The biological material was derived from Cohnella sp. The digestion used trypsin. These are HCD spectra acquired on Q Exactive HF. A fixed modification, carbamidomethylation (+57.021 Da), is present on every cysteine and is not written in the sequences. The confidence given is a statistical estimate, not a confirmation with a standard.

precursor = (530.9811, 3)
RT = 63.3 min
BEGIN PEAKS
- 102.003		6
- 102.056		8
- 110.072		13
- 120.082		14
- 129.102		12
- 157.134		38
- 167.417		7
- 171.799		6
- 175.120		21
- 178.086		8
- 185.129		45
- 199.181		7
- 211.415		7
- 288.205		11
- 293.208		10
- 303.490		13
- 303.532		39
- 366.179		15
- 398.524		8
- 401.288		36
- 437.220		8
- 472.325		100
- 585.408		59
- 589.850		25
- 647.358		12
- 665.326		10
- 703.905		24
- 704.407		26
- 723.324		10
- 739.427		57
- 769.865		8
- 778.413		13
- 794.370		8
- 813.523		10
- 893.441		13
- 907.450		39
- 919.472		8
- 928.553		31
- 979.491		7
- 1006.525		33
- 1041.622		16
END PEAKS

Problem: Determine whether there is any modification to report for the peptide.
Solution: No, none.

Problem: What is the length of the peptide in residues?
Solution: The peptide is 14 residues long.

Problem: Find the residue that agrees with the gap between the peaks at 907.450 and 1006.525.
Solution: A gap of 99.075 fits valine (V), residue mass 99.068.

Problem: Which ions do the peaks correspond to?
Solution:
y1 +R 175.12
y2 +I 288.21
y3 +L 401.29
y4 +A 472.33
y5 +I 585.41
y5 2+ 293.21
y7 +EV 813.52
y8 +D 928.55
y9 +L 1041.62
y10 2+ +H 589.85
y11 2+ +D 647.36
y12 2+ +L 703.91
y13 2+ +A 739.43
b2 +IA 185.13
b7 778.41
b8 +E 907.45
b9 +V 1006.53
a2 157.13
internal-LDH 366.18
immonium E 102.06
immonium H 110.07
y12 2+ M+1 704.41

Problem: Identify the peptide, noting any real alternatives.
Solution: IALDHLDEVIALIR
Match confidence: 0.99
Also possible: none found

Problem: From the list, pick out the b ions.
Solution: b2, b7, b8 and b9.

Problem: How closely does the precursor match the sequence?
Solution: Calculated m/z 530.9786 implies an error of +4.6 ppm.

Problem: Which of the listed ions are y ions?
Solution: y1, y2, y3, y4, y5, y7, y8, y9, y10, y11, y12 and y13.

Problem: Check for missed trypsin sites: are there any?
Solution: Count: 0.